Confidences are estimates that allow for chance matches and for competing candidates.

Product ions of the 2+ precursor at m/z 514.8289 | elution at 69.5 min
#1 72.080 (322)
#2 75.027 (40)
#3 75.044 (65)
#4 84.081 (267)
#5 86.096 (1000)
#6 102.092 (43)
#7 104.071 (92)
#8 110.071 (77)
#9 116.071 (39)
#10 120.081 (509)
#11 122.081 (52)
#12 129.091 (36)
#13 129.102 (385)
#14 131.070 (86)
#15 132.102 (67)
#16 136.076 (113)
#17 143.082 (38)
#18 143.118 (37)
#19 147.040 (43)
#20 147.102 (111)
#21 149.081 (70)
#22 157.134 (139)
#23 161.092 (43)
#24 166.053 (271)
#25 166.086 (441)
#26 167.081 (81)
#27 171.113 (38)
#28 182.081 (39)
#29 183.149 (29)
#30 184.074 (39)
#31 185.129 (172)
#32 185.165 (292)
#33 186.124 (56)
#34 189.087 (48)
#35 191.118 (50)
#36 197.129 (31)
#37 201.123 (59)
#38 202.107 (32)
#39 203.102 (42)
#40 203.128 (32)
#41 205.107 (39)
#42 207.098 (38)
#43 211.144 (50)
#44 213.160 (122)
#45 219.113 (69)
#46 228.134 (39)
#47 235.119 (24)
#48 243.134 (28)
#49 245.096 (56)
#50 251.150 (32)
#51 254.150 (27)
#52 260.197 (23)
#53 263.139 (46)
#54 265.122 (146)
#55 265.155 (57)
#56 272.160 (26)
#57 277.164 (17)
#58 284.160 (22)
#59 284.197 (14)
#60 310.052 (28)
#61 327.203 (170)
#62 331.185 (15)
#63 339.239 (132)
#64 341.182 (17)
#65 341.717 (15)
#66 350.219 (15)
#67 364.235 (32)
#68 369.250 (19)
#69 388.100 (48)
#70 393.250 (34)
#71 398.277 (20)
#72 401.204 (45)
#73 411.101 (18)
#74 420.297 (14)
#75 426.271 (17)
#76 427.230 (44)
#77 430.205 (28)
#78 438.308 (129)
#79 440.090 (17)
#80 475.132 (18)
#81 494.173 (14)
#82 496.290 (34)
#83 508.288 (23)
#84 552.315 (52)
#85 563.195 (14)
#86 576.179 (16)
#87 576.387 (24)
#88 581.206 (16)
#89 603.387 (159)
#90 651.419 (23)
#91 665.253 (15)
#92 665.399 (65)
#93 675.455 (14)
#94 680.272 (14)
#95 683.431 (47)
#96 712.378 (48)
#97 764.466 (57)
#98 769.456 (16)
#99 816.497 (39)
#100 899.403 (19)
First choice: VINVPLKVF
Match probability: 99%
Formula: C51H85N11O11
Calculated mass: 1027.6430 Da
Matched intensity: 49%
Bonds covered: 6 of 8
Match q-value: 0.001
Protein's organism: Homo sapiens
Precursor neutral mass: 1027.643 Da
Stretches of unproven order: V1-I2, P5-L6
Assignments:
72.080,imm(V)
84.081,imm(K-NH3)
86.096,imm(L/I)
120.081,imm(F)
166.086,y1
183.149,internal-PL-CO
185.165,a2
197.129,internal-VP
211.144,internal-PL
213.160,b2
228.134,internal-IN
265.155,y2
327.203,b3
339.239,internal-PLK
393.250,y3
398.277,a4
426.271,b4
438.308,internal-VPLK
603.387,y5
816.497,y7

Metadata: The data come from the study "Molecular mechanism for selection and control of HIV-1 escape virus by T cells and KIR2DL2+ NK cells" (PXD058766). Species in the dataset: Homo sapiens and Human immunodeficiency virus 1. There was no protease digestion in this experiment. Data acquired on Q Exactive HF.